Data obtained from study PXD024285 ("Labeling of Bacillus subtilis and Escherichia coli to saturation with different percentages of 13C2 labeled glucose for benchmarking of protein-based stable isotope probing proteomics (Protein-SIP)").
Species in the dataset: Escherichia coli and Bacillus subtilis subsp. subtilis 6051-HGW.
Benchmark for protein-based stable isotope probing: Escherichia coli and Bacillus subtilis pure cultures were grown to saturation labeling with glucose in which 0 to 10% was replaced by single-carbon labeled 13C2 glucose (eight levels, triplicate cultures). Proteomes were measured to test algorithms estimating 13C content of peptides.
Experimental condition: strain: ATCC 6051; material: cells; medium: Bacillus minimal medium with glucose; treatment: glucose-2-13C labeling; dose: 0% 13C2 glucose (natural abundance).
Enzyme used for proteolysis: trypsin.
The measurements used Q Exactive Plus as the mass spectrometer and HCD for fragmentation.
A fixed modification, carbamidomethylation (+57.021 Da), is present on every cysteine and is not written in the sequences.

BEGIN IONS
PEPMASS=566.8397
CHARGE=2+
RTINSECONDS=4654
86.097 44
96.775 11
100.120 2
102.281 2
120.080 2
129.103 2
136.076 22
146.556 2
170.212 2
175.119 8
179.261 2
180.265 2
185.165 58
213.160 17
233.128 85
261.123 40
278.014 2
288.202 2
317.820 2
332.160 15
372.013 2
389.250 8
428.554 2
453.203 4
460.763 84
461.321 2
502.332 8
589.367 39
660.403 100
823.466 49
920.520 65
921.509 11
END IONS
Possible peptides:
* VLPYASITIR, almost certain
Modified residues: none
Mass error: -0.3 ppm
Share of listed intensity explained: 93%
Bonds covered: 8 of 9
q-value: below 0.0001
Species: Bacillus subtilis
Measured neutral mass: 1131.665 Da
Order taken from the database: V1-L2
Fragment ions: 660.403 is y6, 233.128 is PY-CO internal, 460.763 is y8++, 920.520 is y8, 185.165 is a2, 823.466 is y7, 86.097 is L/I immonium, 261.123 is PY internal, 589.367 is y5, 136.076 is Y immonium, 213.160 is b2, 332.160 is PYA internal, 175.119 is y1, 502.332 is y4, 389.250 is y3, 288.202 is y2